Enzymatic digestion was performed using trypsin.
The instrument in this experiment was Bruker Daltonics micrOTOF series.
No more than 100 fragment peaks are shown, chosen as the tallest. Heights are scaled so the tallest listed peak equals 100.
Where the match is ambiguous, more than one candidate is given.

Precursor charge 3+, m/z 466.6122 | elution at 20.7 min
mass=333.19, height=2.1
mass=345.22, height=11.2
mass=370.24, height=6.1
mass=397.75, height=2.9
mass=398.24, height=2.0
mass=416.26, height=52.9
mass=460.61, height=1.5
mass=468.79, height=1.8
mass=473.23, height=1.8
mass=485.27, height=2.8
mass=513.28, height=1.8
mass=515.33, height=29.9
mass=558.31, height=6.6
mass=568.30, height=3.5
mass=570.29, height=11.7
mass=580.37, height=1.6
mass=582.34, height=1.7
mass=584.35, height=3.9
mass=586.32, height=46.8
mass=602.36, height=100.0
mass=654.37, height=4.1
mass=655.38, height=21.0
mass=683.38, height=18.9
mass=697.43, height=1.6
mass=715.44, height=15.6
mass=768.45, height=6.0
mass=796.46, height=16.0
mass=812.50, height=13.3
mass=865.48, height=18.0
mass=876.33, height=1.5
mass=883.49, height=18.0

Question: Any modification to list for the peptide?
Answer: None to report.

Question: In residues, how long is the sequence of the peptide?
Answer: 14 amino acid residues.

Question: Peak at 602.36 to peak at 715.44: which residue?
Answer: The gap is 113.08, which matches leucine or isoleucine (L/I), residue mass 113.08.

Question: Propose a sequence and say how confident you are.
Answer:
#1 TDKAGLPLSVAIGR [99%]

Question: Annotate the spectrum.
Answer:
345.22 → y3
416.26 → y4
515.33 → y5
602.36 → y6
715.44 → y7
812.50 → y8
473.23 → b5
586.32 → b6
683.38 → b7
796.46 → b8
883.49 → b9
584.35 → y6-H2O
697.43 → y7-H2O
397.75 → y8-H2O++
398.24 → y8-NH3++
568.30 → b6-H2O
333.19 → b7-H2O++
865.48 → b9-H2O
768.45 → a8
460.61 → precursor-H2O+++
370.24 → internal-KAGL

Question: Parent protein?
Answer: glucan 1,4-alpha-glucosidase (P43SY_011123, A0AAD5Q4I3, Pythium insidiosum), residues 233 to 246.

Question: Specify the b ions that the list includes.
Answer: b5, b6, b7, b8 and b9.

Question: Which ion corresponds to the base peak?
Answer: Identity of m/z 602.36: y6 - the last 6 residues (SVAIGR), charge 1+.